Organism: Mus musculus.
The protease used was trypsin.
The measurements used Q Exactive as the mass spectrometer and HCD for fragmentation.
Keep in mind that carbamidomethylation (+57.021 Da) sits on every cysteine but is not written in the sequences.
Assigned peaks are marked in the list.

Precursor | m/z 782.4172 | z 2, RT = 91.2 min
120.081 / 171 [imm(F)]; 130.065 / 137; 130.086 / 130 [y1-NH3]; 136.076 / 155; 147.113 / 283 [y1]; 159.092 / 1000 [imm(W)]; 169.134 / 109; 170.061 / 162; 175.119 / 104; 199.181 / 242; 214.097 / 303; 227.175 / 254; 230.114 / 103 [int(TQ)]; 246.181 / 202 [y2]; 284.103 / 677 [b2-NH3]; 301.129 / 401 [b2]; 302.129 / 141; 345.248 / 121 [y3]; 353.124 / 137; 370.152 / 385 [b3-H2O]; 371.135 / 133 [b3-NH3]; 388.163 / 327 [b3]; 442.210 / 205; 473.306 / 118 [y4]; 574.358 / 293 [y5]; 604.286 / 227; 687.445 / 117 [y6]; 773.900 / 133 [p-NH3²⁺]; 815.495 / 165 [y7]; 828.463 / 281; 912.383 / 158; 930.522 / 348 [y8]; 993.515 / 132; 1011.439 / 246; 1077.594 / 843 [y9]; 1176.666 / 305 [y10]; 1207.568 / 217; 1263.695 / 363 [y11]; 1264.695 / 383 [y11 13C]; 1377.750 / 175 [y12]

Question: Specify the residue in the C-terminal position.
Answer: Lysine, symbol K.

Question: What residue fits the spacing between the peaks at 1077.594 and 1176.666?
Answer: The spacing comes out at 99.072. That corresponds to valine (V), residue mass 99.068.

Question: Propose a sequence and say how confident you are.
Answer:
1. WNSVFDQLTQVVK (confident)

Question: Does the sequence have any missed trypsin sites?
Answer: No missed cleavages.

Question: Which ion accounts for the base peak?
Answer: The identity of the m/z 159.092 peak is imm(W): the immonium ion of tryptophan.

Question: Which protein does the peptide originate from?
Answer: Dual specificity mitogen-activated protein kinase kinase 4 (Map2k4, P47809), residues 308 to 320.

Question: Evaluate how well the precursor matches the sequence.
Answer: Compared with the calculated m/z (782.4119), the error amounts to +6.7 ppm.